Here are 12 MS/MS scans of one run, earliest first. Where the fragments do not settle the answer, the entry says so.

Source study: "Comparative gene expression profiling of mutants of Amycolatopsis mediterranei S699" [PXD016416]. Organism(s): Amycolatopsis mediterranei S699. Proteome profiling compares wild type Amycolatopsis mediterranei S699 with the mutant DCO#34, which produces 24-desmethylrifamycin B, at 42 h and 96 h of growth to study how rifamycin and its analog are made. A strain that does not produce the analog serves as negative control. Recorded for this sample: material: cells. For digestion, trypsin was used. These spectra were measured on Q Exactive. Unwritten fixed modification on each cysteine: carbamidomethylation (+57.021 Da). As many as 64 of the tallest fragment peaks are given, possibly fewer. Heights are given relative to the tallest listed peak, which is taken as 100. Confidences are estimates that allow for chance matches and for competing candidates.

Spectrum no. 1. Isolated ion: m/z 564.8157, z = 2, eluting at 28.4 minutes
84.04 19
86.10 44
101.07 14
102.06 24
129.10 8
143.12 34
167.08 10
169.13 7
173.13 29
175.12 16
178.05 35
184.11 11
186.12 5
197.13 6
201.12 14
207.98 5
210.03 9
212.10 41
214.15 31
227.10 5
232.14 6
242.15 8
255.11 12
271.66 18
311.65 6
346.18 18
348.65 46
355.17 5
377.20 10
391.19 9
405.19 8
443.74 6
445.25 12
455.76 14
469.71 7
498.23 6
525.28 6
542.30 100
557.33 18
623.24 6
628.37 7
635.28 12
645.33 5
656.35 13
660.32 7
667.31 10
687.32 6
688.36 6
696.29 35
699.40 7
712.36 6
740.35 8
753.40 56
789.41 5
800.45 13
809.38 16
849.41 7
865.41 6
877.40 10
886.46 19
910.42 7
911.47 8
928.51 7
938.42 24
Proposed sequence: TVQTAAPLAEK
Match confidence: secure
Observed mass: 1127.617 Da
Peak annotations: 557.33 (y5) | 628.37 (y6) | 699.40 (y7) | 800.45 (y8) | 928.51 (y9) | 201.12 (b2) | 129.10 (y1-H2O) | 455.76 (y9-H2O++) | 173.13 (a2) | 84.04 (immonium E-H2O) | 86.10 (immonium L/I) | 101.07 (immonium Q) | 102.06 (immonium E)

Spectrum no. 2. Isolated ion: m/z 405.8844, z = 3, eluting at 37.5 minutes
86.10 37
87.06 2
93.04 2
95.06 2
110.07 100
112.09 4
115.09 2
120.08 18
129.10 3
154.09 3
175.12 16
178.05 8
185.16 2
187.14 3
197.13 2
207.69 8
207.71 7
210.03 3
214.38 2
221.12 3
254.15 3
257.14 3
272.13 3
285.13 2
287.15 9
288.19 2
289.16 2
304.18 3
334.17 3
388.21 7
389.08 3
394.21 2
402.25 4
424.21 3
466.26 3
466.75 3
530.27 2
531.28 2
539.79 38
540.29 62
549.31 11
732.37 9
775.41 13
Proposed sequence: HFRPEFLNR
Match confidence: secure
Observed mass: 1214.631 Da
Peak annotations: 175.12 (y1) | 289.16 (y2) | 402.25 (y3) | 549.31 (y4) | 775.41 (y6) | 388.21 (y6++) | 466.26 (y7++) | 539.79 (y8++) | 285.13 (b2) | 221.12 (b3++) | 334.17 (b5++) | 272.13 (y2-NH3) | 531.28 (y8-NH3++) | 424.21 (b3-NH3) | 257.14 (a2) | 304.18 (int FR) | 530.27 (int FRPE) | 86.10 (immonium L/I) | 87.06 (immonium N) | 110.07 (immonium H) | 112.09 (immonium R-NH3) | 120.08 (immonium F)

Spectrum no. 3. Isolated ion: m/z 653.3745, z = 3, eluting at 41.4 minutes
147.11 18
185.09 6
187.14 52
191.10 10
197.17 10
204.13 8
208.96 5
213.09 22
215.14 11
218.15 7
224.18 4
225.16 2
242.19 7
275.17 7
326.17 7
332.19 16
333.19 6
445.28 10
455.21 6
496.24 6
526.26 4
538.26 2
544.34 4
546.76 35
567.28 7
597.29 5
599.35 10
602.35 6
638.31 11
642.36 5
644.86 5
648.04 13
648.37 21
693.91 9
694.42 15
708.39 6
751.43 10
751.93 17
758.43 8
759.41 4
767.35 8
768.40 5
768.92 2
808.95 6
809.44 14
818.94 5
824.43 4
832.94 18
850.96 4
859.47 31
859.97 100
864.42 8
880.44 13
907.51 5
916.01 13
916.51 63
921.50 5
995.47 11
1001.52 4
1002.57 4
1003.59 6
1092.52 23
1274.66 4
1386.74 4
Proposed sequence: KLTDDVQRPYVVVLGGAK
Match confidence: probable
Observed mass: 1957.102 Da
Peak annotations: 147.11 (y1) | 218.15 (y2) | 275.17 (y3) | 332.19 (y4) | 445.28 (y5) | 544.34 (y6) | 242.19 (b2) | 224.18 (b2-H2O) | 225.16 (b2-NH3)

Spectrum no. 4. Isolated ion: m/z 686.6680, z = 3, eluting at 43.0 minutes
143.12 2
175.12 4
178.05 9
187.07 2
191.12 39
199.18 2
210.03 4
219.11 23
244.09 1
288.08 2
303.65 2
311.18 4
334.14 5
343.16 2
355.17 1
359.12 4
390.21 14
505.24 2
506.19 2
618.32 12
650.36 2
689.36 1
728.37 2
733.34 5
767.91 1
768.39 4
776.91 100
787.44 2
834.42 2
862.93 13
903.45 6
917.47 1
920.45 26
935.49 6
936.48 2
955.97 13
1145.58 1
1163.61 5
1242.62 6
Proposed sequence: FADGDPGRPLEGLDLDQSR
Match confidence: secure
Observed mass: 2056.982 Da
Peak annotations: 175.12 (y1) | 390.21 (y3) | 505.24 (y4) | 618.32 (y5) | 733.34 (y6) | 903.45 (y8) | 1145.58 (y10) | 1242.62 (y11) | 728.37 (y13++) | 776.91 (y14++) | 834.42 (y15++) | 862.93 (y16++) | 920.45 (y17++) | 955.97 (y18++) | 219.11 (b2) | 334.14 (b3) | 506.19 (b5) | 767.91 (y14-H2O++) | 768.39 (b15-H2O++) | 191.12 (a2) | 187.07 (int AD) | 244.09 (int DQ) | 288.08 (int DGD) | 311.18 (int PGR) | 359.12 (int ADGD) | 650.36 (int PGRPLE)

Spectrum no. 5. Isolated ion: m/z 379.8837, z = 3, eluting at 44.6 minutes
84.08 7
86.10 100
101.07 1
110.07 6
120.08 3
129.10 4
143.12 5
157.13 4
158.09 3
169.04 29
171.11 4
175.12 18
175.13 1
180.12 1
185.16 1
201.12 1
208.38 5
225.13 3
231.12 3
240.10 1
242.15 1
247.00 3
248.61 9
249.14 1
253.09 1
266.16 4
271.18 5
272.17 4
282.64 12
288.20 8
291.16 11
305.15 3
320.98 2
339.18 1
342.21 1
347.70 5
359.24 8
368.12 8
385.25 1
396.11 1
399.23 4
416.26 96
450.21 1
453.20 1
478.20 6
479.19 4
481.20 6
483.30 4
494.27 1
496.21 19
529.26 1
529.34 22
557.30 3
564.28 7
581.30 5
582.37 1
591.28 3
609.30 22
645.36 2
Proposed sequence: KHDDILGAIR
Match confidence: secure
Observed mass: 1136.629 Da
Peak annotations: 175.12 (y1) | 288.20 (y2) | 359.24 (y3) | 180.12 (y3++) | 416.26 (y4) | 529.34 (y5) | 266.16 (b2) | 496.21 (b4) | 248.61 (b4++) | 609.30 (b5) | 305.15 (b5++) | 158.09 (y1-NH3) | 271.18 (y2-NH3) | 342.21 (y3-NH3) | 399.23 (y4-NH3) | 249.14 (b2-NH3) | 478.20 (b4-H2O) | 479.19 (b4-NH3) | 240.10 (b4-NH3++) | 591.28 (b5-H2O) | 581.30 (a5) | 143.12 (int LG-CO) | 171.11 (int LG) | 242.15 (int LGA) | 253.09 (int HD) | 368.12 (int HDD) | 481.20 (int HDDI) | 84.08 (immonium K-NH3) | 86.10 (immonium L/I) | 110.07 (immonium H)

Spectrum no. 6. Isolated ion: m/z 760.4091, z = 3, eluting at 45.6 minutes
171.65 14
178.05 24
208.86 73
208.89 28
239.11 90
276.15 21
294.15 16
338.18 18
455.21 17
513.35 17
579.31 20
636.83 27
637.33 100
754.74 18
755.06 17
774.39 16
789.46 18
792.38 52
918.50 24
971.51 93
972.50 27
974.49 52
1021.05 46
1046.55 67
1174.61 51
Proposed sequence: HTVPLEDLSIQQEFERPLK
Match confidence: probable
Observed mass: 2278.205 Da
Peak annotations: 513.35 (y4) | 789.46 (y6) | 918.50 (y7) | 1046.55 (y8) | 1174.61 (y9) | 971.51 (y16++) | 1021.05 (y17++) | 239.11 (b2) | 338.18 (b3) | 792.38 (b7) | 579.31 (y9-NH3++) | 774.39 (b7-H2O) | 974.49 (b9-H2O) | 754.74 (parent-NH3+++) | 455.21 (int PLED)

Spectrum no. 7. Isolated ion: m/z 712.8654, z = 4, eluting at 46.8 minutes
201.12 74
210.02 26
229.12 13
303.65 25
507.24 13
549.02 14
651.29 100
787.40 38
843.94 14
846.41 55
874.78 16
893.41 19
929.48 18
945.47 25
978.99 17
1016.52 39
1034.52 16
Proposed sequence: EVLAAHAGDVAELTGAHTLVELGSGSSEK
Match confidence: uncertain
Observed mass: 2847.432 Da
Peak annotations: 507.24 (y5) | 651.29 (y7) | 893.41 (y9) | 229.12 (b2) | 1034.52 (b11) | 846.41 (b9-H2O) | 945.47 (b10-H2O) | 1016.52 (b11-H2O) | 201.12 (a2)

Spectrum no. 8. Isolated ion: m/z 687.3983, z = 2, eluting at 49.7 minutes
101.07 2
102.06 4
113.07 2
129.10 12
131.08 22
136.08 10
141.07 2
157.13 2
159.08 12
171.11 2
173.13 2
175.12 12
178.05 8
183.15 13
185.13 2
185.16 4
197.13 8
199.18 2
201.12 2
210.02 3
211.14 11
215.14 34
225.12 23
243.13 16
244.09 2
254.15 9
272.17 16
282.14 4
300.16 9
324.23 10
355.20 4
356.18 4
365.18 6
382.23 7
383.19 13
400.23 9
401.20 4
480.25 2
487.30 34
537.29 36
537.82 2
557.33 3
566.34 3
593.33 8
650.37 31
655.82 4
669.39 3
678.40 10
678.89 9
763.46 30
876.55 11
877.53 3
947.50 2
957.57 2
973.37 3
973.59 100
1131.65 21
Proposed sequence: ELGTPLLIHQPR
Match confidence: secure
Observed mass: 1372.782 Da
Peak annotations: 175.12 (y1) | 272.17 (y2) | 400.23 (y3) | 537.29 (y4) | 650.37 (y5) | 763.46 (y6) | 382.23 (y6++) | 876.55 (y7) | 973.59 (y8) | 487.30 (y8++) | 537.82 (y9++) | 1131.65 (y10) | 566.34 (y10++) | 243.13 (b2) | 300.16 (b3) | 401.20 (b4) | 557.33 (y10-H2O++) | 225.12 (b2-H2O) | 282.14 (b3-H2O) | 383.19 (b4-H2O) | 480.25 (b5-H2O) | 593.33 (b6-H2O) | 102.06 (a1) | 215.14 (a2) | 678.40 (parent-H2O++) | 678.89 (parent-NH3++) | 131.08 (int GT-CO) | 141.07 (int GT-H2O) | 159.08 (int GT) | 171.11 (int LG) | 183.15 (int PL-CO) | 211.14 (int PL) | 324.23 (int PLL) | 101.07 (immonium Q)

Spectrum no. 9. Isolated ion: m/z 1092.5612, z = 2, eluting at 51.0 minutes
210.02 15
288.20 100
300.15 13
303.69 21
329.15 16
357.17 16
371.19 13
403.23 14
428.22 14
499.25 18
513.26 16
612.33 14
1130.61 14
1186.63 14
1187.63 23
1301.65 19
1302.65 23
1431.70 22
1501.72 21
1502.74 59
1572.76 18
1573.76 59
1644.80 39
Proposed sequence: VALDAAAAAEDGGQSLEVIDLR
Match confidence: uncertain
Observed mass: 2183.108 Da
Peak annotations: 288.20 (y2) | 403.23 (y3) | 1186.63 (y11) | 1301.65 (y12) | 1501.72 (y14) | 1572.76 (y15) | 612.33 (b7) | 300.15 (int ALD) | 371.19 (int ALDA) | 1302.65 (y12 iso1)

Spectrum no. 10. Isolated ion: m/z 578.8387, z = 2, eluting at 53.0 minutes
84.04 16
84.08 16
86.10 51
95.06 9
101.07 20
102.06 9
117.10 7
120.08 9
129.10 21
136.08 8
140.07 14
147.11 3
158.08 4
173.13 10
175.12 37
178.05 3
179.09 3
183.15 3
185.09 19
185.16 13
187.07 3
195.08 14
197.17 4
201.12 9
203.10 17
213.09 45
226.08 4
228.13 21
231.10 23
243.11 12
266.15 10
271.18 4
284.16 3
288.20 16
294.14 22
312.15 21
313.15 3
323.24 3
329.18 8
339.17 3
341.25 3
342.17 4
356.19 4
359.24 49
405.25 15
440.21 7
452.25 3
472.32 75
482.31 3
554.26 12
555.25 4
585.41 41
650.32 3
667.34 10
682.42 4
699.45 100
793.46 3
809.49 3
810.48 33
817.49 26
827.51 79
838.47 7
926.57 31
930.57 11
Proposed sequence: ETVQNILALR
Match confidence: secure
Observed mass: 1155.663 Da
Peak annotations: 175.12 (y1) | 288.20 (y2) | 359.24 (y3) | 472.32 (y4) | 585.41 (y5) | 699.45 (y6) | 827.51 (y7) | 926.57 (y8) | 231.10 (b2) | 271.18 (y2-NH3) | 682.42 (y6-NH3) | 810.48 (y7-NH3) | 213.09 (b2-H2O) | 312.15 (b3-H2O) | 440.21 (b4-H2O) | 554.26 (b5-H2O) | 667.34 (b6-H2O) | 102.06 (a1) | 203.10 (a2) | 173.13 (int TV-CO) | 201.12 (int TV) | 228.13 (int VQ) | 243.11 (int QN) | 329.18 (int TVQ) | 342.17 (int VQN) | 356.19 (int QNI) | 84.04 (immonium E-H2O) | 86.10 (immonium L/I) | 101.07 (immonium Q)

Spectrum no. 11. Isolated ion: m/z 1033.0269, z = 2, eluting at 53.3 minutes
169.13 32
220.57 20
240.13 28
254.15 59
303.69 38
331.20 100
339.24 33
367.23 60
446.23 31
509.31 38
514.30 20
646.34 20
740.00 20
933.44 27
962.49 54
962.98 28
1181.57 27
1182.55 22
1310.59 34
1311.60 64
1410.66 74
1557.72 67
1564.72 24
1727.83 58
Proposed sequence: AAPVGLFVETFGTETVDPSK
Match confidence: probable
Observed mass: 2064.039 Da
Peak annotations: 331.20 (y3) | 446.23 (y4) | 646.34 (y6) | 933.44 (y9) | 1181.57 (y11) | 1310.59 (y12) | 240.13 (b3) | 509.31 (b6) | 254.15 (int PVG) | 367.23 (int PVGL) | 514.30 (int PVGLF)

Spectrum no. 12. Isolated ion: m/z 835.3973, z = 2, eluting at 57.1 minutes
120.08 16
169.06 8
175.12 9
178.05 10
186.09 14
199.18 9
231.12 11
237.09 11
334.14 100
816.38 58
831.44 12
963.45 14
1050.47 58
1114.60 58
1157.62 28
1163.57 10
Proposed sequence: VMFEISFPNEETAR
Match confidence: probable
Observed mass: 1668.780 Da
Peak annotations: 175.12 (y1) | 816.38 (y7) | 963.45 (y8) | 1050.47 (y9) | 1163.57 (y10) | 231.12 (b2) | 120.08 (immonium F)